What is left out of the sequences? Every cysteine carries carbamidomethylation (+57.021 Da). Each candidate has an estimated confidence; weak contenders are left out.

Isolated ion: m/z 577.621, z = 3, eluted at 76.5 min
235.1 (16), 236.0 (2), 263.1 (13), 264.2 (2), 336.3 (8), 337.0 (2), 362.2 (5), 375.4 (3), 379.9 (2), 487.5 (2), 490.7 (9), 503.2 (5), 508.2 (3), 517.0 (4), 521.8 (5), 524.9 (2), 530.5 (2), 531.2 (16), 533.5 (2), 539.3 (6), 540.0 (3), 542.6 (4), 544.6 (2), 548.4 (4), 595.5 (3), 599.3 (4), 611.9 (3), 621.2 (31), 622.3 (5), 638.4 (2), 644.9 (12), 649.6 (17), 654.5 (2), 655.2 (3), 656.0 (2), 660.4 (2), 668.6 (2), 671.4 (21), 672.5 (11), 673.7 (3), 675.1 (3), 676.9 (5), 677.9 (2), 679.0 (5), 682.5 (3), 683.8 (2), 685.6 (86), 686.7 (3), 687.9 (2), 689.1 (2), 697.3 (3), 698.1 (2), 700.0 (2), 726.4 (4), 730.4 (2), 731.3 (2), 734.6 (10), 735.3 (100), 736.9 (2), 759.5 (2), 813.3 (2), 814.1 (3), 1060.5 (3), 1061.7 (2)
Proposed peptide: DFVEYRYSPAQLRS, probability 99%
PTMs: none
Cleavages seen: 7 of 13
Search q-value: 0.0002
Source protein: Sulfate adenylyltransferase (sua1, P78937)
Position in protein: 166-179
Precursor neutral mass: 1729.841 Da
Residues the ladder does not order: D1-F2, Y5-Y7, P9-A10, L12-S14
Annotated peaks:
y4: 503.2
y6: 671.4
y6++: 336.3
y7++: 379.9
y10++: 621.2
y11++: 685.6
b2: 263.1
b3: 362.2
b8: 1060.5
b8++: 531.2
b11++: 679.0
a2: 235.1
b12++ or y12++: 735.3
y6 iso1: 672.5

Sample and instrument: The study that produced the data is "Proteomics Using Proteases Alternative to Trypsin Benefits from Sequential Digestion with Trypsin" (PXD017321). Material from Schizosaccharomyces pombe OY26 was analysed. Sample details: strain: oy26; material: whole cell lysate; extract: in-gel digest with AspN. Protease for the digest: Asp-N. These are CID spectra acquired on LTQ Orbitrap Elite. The fragment scans are low resolution (about ±0.5 m/z).